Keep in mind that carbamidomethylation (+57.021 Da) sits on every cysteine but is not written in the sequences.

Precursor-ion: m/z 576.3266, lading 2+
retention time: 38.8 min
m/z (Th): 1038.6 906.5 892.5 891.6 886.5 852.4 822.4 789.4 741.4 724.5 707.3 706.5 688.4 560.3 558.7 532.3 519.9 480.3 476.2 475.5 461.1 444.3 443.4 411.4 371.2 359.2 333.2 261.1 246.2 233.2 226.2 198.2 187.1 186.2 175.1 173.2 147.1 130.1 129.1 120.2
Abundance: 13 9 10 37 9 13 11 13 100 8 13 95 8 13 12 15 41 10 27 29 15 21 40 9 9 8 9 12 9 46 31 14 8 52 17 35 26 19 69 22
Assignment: LFGKPESFVK
Confidence in the match: near certain
Runners-up: none
Modifications: none | Calculated monoisotopic mass: 1150.6386 Da | Share of listed intensity explained: 54% | Bonds covered: 6 of 9 | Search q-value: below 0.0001 | Source protein: Formate-dependent phosphoribosylglycinamide formyltransferase (purT, A0R2Y2) | Taxon: Mycolicibacterium smegmatis | Measured neutral mass: 1150.639 Da | Residues the ladder does not order: G3-K4, P5-E6, S7-F8
Ions assigned: y1+ 147.1, y2+ 246.2, y4+ 480.3, y6+ 706.5, y8+ 891.6, y9+ 1038.6, y9++ 519.9, b2+ 261.1, b8+ 906.5, y1-H2O+ 129.1, y6-H2O+ 688.4, b7-H2O+ 741.4, a2+ 233.2, imm. F 120.2, y6+ isotope 707.3, y8+ isotope 892.5

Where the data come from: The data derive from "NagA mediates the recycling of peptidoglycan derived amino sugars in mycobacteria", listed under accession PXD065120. Sample organism: Mycolicibacterium smegmatis. The sample: material: whole cells; medium: Middlebrook 7H9; time: mid-exponential phase (OD600 0.8); genotype: nagA deletion mutant. Enzyme: trypsin. Tandem mass spectra were obtained on Orbitrap Fusion. Fragment tolerance: 0.5 m/z.